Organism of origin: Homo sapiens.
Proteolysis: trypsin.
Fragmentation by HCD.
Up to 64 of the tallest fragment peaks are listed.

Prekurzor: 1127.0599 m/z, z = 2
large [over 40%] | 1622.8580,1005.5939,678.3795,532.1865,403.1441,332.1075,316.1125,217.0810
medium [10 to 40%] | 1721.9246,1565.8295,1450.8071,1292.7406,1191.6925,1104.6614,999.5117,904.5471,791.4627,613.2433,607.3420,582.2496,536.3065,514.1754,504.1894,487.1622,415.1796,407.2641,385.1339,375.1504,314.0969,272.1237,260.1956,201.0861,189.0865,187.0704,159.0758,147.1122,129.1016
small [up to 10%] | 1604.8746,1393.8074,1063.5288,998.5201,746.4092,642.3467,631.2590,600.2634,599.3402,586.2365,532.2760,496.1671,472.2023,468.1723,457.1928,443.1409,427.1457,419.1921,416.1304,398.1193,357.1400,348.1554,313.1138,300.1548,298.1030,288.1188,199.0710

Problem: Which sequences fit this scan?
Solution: SQ(deam)DAEVGDGTTSVTLLAAEFLK
Reliability: 99%

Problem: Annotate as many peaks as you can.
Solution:
ion	m/z
y_1-H2O	129.1016
y_1	147.1122
int. GT	159.0758
int. DA	187.0704
a_2	189.0865
b_2-H2O	199.0710
int. AE	201.0861
b_2	217.0810
y_2	260.1956
int. VGD	272.1237
int. AEV	300.1548
b_3-H2O	314.0969
int. Q(deam)DA	316.1125
b_3	332.1075
int. AEF	348.1554
a_4	375.1504
b_4-H2O	385.1339
b_4	403.1441
y_3	407.2641
int. DAEV	415.1796
int. AAEF	419.1921
a_5	504.1894
b_5-H2O	514.1754
b_5	532.1865
y_4	536.3065
y_5	607.3420
b_6-H2O	613.2433
b_6	631.2590
y_6	678.3795
y_7	791.4627
y_8	904.5471
y_9	1005.5939
y_10	1104.6614
y_11	1191.6925
y_12	1292.7406
y_14	1450.8071
y_15	1565.8295
y_16	1622.8580
y_17	1721.9246

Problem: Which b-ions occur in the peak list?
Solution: b2, b3, b4, b5 and b6.

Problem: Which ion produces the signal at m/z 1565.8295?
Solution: Peak at m/z 1565.8295, assigned y_15: the last 15 residues (DGTTSVTLLAAEFLK), charge 1+.

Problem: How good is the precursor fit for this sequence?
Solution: Theoretical m/z 1127.0603; mass error -0.3 ppm.

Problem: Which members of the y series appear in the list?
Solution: y1, y2, y3, y4, y5, y6, y7, y8, y9, y10, y11, y12, y14, y15, y16 and y17.